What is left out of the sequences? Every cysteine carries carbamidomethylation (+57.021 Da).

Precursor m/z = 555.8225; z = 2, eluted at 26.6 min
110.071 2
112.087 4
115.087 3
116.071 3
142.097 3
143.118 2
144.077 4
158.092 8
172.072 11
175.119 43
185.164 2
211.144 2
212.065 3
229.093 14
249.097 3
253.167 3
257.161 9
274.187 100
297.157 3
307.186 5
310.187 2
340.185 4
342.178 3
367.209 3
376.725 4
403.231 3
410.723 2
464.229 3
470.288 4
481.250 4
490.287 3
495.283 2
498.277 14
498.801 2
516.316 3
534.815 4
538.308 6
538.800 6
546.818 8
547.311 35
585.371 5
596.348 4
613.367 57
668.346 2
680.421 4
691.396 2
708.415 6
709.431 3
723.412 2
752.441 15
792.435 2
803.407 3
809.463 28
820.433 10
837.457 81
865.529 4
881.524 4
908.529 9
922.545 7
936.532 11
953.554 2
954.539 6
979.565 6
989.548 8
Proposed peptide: NGGLRPLEVR
Posterior probability: 99%
PTMs: none | Formula: C47H83N17O14 | Theoretical neutral mass: 1109.6305 Da | Precursor error: -0.1 ppm | Explained intensity: 85% | Backbone bonds with an ion: 9 of 9 | Observed mass: 1109.630 Da
Labelled peaks:
- 112.087: Imm-R-NH3
- 144.077: a2+
- 158.092: y1-NH3+
- 172.072: b2+
- 175.119: y1+
- 211.144: internal PL
- 212.065: b3-NH3+
- 229.093: b3+
- 257.161: y2-NH3+
- 274.187: y2+
- 307.186: y5++
- 340.185: internal PLE
- 342.178: b4+
- 376.725: y6-NH3++
- 403.231: y3+
- 410.723: b8-NH3++
- 470.288: y8++
- 481.250: b5-NH3+
- 490.287: y9-NH3++
- 498.277: b5+
- 498.801: y9++
- 516.316: y4+
- 546.818: parent-H2O++
- 547.311: parent-NH3++
- 613.367: y5+
- 680.421: a7+
- 708.415: b7+
- 752.441: y6-NH3+
- 809.463: a8+
- 820.433: b8-NH3+
- 837.457: b8+
- 865.529: y7-NH3+
- 908.529: a9+
- 922.545: y8-NH3+
- 936.532: b9+
- 979.565: y9-NH3+

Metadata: Recorded for this sample: run type: standard. The data were collected using HCD fragmentation. Material: synthetic peptides.